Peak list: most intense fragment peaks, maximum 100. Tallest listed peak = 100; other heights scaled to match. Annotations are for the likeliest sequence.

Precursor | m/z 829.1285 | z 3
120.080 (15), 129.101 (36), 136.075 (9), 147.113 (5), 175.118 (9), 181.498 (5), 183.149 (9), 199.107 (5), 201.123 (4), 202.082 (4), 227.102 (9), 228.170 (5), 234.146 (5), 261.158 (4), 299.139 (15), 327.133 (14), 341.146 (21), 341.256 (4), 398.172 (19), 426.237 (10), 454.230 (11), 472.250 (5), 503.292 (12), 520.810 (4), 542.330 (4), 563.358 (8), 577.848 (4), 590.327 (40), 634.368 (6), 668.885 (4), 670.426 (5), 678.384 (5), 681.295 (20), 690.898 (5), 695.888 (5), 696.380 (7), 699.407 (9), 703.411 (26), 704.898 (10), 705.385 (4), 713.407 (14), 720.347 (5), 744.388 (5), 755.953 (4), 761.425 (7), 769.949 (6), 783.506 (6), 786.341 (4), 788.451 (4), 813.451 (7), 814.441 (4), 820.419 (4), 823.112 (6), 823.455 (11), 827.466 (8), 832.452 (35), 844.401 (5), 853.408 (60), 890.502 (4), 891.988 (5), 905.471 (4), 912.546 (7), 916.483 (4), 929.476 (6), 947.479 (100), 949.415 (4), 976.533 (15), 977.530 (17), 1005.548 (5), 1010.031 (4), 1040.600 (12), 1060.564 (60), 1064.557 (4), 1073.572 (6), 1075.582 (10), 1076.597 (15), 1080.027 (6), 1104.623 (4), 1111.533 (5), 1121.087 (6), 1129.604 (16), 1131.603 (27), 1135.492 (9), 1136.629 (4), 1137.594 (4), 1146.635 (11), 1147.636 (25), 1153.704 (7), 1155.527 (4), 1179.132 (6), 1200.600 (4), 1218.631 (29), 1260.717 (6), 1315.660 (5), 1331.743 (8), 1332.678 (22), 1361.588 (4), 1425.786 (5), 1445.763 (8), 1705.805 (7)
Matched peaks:
- y1, 175.12
- y4, 503.29
- y5, 590.33
- y6, 703.41
- y7, 832.45
- y8, 947.48
- y9, 1060.56
- y10, 1131.60
- y11, 1218.63
- y12, 1332.68
- y13, 1445.76
- y20²⁺, 1129.60
- y21²⁺, 1179.13
- b2, 228.17
- b3, 341.26
- b5, 542.33
- b6, 670.43
- b7, 783.51
- b8, 912.55
- b9, 1040.60
- b9²⁺, 520.81
- b10, 1153.70
- b11²⁺, 634.37
- b13²⁺, 713.41
- b14²⁺, 769.95
- b15²⁺, 827.47
- b16²⁺, 891.99
- y7-H2O, 814.44
- y8-H2O, 929.48
- y12-NH3, 1315.66
- y19-NH3²⁺, 1064.56
- y20-NH3²⁺, 1121.09
- b12-H2O²⁺, 668.89
- b13-NH3²⁺, 704.90
- b14-NH3²⁺, 761.43
- precursor-H2O³⁺, 823.11
- precursor-NH3³⁺, 823.46
- int(LS), 201.12
- int(SN), 202.08
Leading candidate: KVLSNKIEQLNSAIDEISSQLR
Conf.: firm
Modified residues: none | Chemical formula: C106H185N31O37 | Monoisotopic mass: 2484.3548 Da | Backbone bonds with an ion: 18 of 21 | Order not fixed by the main ion series: S4-N5, S19-L21

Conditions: The sample was sourced from Lathyrus oleraceus. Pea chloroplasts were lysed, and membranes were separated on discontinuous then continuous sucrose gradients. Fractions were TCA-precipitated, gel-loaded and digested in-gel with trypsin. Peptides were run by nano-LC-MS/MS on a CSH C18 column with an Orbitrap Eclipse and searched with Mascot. Conditions of this sample: material: chloroplast membrane fraction; extract: sucrose gradient membrane fraction, in-gel tryptic digest. Proteolytic enzyme: trypsin. Analysis was carried out on Orbitrap Eclipse.